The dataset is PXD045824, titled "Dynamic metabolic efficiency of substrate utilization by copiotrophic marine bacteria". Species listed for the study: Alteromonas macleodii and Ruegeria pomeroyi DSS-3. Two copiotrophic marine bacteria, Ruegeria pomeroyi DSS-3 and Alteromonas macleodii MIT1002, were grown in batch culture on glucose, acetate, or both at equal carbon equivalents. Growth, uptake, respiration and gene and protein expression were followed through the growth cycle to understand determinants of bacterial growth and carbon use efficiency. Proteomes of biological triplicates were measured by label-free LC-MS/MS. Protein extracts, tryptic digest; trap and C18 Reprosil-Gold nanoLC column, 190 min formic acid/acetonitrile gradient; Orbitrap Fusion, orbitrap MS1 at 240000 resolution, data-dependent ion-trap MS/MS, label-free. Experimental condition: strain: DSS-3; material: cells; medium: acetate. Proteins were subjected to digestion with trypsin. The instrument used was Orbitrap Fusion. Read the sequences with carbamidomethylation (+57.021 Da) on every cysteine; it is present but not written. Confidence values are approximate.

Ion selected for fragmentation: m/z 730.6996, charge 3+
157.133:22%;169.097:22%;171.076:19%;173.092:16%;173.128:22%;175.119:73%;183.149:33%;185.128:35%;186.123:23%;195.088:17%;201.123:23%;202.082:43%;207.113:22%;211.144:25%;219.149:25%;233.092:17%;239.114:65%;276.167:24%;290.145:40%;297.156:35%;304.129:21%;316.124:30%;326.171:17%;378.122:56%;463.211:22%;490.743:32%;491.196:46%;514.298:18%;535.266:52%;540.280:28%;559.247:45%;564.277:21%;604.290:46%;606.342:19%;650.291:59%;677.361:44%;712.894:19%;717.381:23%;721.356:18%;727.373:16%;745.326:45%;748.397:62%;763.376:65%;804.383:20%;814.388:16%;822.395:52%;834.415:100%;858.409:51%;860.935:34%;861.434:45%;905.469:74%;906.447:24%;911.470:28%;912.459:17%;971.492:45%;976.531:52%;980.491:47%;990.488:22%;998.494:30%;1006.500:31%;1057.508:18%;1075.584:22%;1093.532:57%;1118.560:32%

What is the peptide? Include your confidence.
THPDLLAYSVSTAALDQMTR
How sure: confident
Competing matches: none in contention

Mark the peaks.
mz,ion
834.415,y7
175.119,y1
239.114,b2
763.376,y6
748.397,b7
650.291,y5
1093.532,y10
535.266,y4
980.491,b9-18
677.361,b6
490.743,b9-18^2
1006.500,y9
998.494,b9
911.470,b8
540.280,b10-18^2
276.167,y2
564.277,b5
326.171,int. PDL

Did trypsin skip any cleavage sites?
No, none.

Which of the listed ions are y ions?
y1, y2, y4, y5, y6, y7, y9 and y10.